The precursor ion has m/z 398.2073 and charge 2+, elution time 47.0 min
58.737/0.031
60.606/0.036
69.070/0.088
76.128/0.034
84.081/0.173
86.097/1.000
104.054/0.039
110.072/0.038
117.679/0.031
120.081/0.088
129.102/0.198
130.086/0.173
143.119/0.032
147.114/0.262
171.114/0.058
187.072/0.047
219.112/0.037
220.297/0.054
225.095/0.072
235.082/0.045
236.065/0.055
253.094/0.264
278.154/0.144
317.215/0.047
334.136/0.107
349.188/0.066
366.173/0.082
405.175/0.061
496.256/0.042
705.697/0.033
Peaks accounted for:
* 84.081 = immonium K-NH3
* 86.097 = immonium L/I
* 104.054 = immonium M
* 120.081 = immonium F
* 129.102 = y1-H2O
* 130.086 = y1-NH3
* 143.119 = a2
* 147.114 = y1
* 171.114 = b2
* 187.072 = int(GE)
* 219.112 = int(FA)
* 278.154 = y2
* 349.188 = y3
* 405.175 = int(GEFA)
* 496.256 = y4
Sequence: IGEFAMK (prob. 99%)
PTMs: none
Formula: C36H58N8O10S
Calculated mass: 794.3997 Da
Bonds covered: 5 of 6
Source protein: Signal recognition particle protein (ffh, A0A0H2UQC2)
Taxon: Streptococcus pneumoniae

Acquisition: In terms of species, the sample is from Streptococcus pneumoniae TIGR4. Protease: trypsin. Note that the instrument was Q Exactive HF.